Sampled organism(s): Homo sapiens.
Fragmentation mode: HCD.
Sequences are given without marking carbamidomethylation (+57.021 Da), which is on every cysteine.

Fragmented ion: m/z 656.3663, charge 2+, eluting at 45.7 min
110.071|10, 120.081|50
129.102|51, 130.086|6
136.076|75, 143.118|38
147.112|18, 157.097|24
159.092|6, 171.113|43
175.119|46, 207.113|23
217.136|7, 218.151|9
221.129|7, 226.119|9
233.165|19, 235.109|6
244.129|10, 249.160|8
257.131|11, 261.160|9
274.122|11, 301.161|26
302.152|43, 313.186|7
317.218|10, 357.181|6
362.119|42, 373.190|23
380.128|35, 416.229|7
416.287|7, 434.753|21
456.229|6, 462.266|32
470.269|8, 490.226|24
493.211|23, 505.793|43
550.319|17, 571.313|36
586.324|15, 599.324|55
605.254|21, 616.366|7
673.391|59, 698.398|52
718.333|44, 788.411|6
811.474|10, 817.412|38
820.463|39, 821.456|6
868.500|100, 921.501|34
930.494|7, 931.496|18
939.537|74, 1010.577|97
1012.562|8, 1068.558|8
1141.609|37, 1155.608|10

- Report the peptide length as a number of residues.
  A total of 13 residues.

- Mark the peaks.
    175.119 y1
  462.266 y4
  599.324 y5
  698.398 y6
  811.474 y7
  868.500 y8
  434.753 y8(2+)
  939.537 y9
  470.269 y9(2+)
  1010.577 y10
  505.793 y10(2+)
  1141.609 y11
  571.313 y11(2+)
  171.113 b2
  302.152 b3
  373.190 b4
  143.118 a2
  274.122 internal MAA
  313.186 internal AAGL
  110.071 imm(H)

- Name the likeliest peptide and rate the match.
  AVMAAGLVHSVTR
Confidence: very strong
Close rivals: none found